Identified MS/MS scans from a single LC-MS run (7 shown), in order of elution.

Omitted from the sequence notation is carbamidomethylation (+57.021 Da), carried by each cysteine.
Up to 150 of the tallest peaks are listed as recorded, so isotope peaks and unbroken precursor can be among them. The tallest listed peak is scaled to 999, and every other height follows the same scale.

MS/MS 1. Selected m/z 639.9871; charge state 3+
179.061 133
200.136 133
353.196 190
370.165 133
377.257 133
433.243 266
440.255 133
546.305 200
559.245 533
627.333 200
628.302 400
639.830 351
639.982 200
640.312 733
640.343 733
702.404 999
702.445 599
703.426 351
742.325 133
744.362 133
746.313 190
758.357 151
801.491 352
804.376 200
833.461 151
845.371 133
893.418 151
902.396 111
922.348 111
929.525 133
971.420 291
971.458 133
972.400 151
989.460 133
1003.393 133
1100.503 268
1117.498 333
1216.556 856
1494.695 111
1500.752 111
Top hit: SHKDYDVGSQVGVISQAK
Confidence in the match: 0.90
Also possible: none
Modifications: none
Theoretical neutral mass: 1916.9592 Da
Share of listed intensity explained: 42%
Bonds covered: 8 of 17
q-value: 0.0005
Protein match: Desmoplakin SH3 domain-containing protein (T265_11024, A0A074ZZ02)
Protein positions: 850-867
Observed mass: 1916.939 Da
What each peak is: 353.20: b3; 433.24: y4; 559.25: b10(2+); 702.40: y7; 746.31: b6; 801.49: y8; 845.37: b7; 902.40: b8; 929.53: y9; 971.42: b9-H2O; 972.40: b9-NH3; 1117.50: b10; 1216.56: b11

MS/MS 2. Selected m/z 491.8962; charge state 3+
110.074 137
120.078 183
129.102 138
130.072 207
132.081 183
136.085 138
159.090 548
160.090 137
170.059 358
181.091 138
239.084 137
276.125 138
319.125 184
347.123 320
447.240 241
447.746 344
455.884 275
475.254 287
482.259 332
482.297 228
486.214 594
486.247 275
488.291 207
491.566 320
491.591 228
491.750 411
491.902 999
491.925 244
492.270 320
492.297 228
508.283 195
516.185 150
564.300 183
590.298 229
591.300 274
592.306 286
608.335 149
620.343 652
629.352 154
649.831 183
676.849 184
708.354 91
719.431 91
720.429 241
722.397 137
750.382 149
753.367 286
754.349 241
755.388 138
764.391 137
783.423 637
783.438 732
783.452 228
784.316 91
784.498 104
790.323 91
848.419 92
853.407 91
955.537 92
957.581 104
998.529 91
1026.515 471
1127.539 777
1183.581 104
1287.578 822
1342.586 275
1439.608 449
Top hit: WCTDQPGFHGIR
Confidence in the match: 0.90
Also possible: none
Modifications: only the fixed ones
Theoretical neutral mass: 1472.6619 Da
Share of listed intensity explained: 26%
Bonds covered: 5 of 11
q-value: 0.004
Observed mass: 1472.667 Da
What each peak is: 120.08: immonium F; 159.09: immonium W; 319.13: a2; 347.12: b2; 486.21: precursor-NH3(3+); 629.35: y5; 783.42: y7; 1026.52: y9; 1127.54: y10; 1287.58: y11

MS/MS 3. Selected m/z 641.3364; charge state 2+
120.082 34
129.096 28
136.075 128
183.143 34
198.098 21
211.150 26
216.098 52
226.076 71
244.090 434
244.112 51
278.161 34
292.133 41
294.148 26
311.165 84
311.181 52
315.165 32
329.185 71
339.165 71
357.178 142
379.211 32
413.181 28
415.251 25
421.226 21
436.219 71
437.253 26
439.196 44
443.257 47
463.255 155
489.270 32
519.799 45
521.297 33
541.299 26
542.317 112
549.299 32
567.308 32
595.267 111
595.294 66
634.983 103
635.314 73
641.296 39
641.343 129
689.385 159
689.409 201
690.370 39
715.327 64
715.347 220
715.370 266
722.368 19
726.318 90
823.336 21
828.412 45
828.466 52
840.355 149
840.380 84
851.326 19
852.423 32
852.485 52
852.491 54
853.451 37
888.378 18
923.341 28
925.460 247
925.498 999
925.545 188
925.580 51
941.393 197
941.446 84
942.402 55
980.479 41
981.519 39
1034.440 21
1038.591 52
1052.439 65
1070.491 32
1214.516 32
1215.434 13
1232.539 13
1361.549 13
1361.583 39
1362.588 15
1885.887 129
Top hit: ENIPLPEGEVGK
Confidence in the match: 0.90
Also possible: none
Modifications: none
Theoretical neutral mass: 1280.6612 Da
Share of listed intensity explained: 39%
Bonds covered: 4 of 11
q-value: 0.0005
Observed mass: 1280.658 Da
What each peak is: 216.10: a2; 244.09: b2; 329.19: a3; 339.17: b3-H2O; 357.18: b3; 436.22: b4-H2O; 463.26: y9(2+); 489.27: y5; 519.80: y10(2+); 549.30: b5-H2O; 567.31: b5; 641.34: precursor(2+); 715.37: y7; 925.50: y9; 1038.59: y10

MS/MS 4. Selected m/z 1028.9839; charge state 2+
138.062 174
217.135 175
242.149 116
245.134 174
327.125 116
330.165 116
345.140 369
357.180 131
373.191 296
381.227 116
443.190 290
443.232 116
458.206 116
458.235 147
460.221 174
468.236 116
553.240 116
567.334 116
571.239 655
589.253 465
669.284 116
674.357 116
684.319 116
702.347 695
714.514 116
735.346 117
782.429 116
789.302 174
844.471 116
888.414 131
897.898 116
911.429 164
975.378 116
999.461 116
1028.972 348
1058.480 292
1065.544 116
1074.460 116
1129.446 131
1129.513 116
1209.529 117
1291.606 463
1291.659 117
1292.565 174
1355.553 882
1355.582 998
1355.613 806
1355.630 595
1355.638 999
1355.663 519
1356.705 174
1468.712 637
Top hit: MIQSELPEAM(+15.99)EGSAVSYAK
Confidence in the match: 0.99
Also possible: none
Modifications: oxidation on M10
Theoretical neutral mass: 2055.9493 Da
Share of listed intensity explained: 41%
Bonds covered: 9 of 18
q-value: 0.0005
Protein match: Dynein light chain type 1 (X801_02218, A0A1S8X594)
Protein positions: 6-24
Observed mass: 2055.953 Da
What each peak is: 217.14: a2; 245.13: b2; 330.17: int(SEL); 345.14: int(QSE); 373.19: b3; 443.19: b4-NH3; 460.22: b4; 468.24: y4; 589.25: b5; 674.36: a6; 702.35: b6; 897.90: y17-H2O(2+); 911.43: y9; 999.46: b9; 1058.48: y10; 1129.51: y11; 1291.61: y13-CH4SO; 1355.61: y13; 1468.71: y14

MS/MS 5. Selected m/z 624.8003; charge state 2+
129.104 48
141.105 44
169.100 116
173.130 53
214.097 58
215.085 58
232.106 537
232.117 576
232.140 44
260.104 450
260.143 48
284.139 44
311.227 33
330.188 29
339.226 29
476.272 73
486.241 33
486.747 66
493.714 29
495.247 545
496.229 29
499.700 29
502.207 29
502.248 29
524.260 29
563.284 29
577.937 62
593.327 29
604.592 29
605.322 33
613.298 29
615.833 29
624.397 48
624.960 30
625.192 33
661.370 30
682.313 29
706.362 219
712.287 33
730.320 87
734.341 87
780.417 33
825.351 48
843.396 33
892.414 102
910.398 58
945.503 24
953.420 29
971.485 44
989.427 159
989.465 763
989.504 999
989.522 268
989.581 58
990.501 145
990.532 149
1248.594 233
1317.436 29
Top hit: CVPWTESELK
Confidence in the match: 0.90
Also possible: none
Modifications: only the fixed ones
Theoretical neutral mass: 1247.5856 Da
Share of listed intensity explained: 41%
Bonds covered: 4 of 9
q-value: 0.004
Observed mass: 1247.586 Da
What each peak is: 129.10: y1-H2O; 260.10: b2; 476.27: y4; 486.24: y8-H2O(2+); 486.75: y8-NH3(2+); 495.25: y8(2+); 605.32: y5; 706.36: y6; 971.49: y8-H2O; 989.50: y8; 990.50: y8+i; 1248.59: precursor

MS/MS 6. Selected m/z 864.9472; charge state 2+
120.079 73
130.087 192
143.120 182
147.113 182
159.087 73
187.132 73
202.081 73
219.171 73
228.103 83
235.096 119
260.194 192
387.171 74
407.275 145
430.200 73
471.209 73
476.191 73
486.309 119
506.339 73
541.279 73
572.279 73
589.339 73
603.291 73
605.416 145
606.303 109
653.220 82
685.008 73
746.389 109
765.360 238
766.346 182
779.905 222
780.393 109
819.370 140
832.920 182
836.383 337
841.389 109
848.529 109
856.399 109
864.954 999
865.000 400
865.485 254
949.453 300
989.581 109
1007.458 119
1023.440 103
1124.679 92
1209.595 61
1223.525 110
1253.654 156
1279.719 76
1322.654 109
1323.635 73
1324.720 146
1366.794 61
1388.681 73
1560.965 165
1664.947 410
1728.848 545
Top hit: VASM(+15.99)AEEFKDVVFLK
Confidence in the match: 0.99
Also possible: none
Modifications: oxidation on M4
Theoretical neutral mass: 1727.8804 Da
Share of listed intensity explained: 35%
Bonds covered: 9 of 14
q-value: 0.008
Observed mass: 1727.880 Da
What each peak is: 120.08: immonium F; 130.09: y1-NH3; 143.12: a2; 147.11: y1; 260.19: y2; 387.17: b4-H2O; 407.28: y3; 506.34: y4; 603.29: b11-H2O(2+); 605.42: y5; 779.91: y13(2+); 848.53: y7; 864.95: precursor(2+); 1253.65: y10; 1322.65: b12; 1324.72: y11

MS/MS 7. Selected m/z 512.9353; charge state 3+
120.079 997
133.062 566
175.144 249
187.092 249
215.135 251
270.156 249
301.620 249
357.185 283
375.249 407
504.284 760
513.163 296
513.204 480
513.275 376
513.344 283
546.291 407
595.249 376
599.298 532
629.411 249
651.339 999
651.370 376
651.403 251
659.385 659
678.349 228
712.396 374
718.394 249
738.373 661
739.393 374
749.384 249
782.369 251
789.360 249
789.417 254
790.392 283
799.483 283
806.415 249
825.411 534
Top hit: LEQLDLSSFESIR
Confidence in the match: 0.90
Also possible: none
Modifications: none
Theoretical neutral mass: 1535.7831 Da
Share of listed intensity explained: 37%
Bonds covered: 5 of 12
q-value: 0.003
Observed mass: 1535.784 Da
What each peak is: 120.08: immonium F; 215.14: a2; 504.28: y4; 599.30: b5; 651.34: y5; 712.40: b6; 738.37: y6; 825.41: y7

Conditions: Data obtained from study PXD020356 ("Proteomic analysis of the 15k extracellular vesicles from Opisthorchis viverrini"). The sample was taken from Opisthorchis viverrini. The study characterises the proteome of the larger extracellular vesicles (microvesicles pelleting at 15,000 g) released by the liver fluke Opisthorchis viverrini. Vesicles were split into surface-exposed peptides, luminal cargo and membrane-associated proteins, and each fraction was analysed by LC-MS/MS. Recorded for this sample: material: extracellular vesicles pelleting at 15,000 g (microvesicles); extract: EV cargo (luminal) proteins. Proteins were proteolysed with trypsin. Instrument of acquisition: TripleTOF 6600.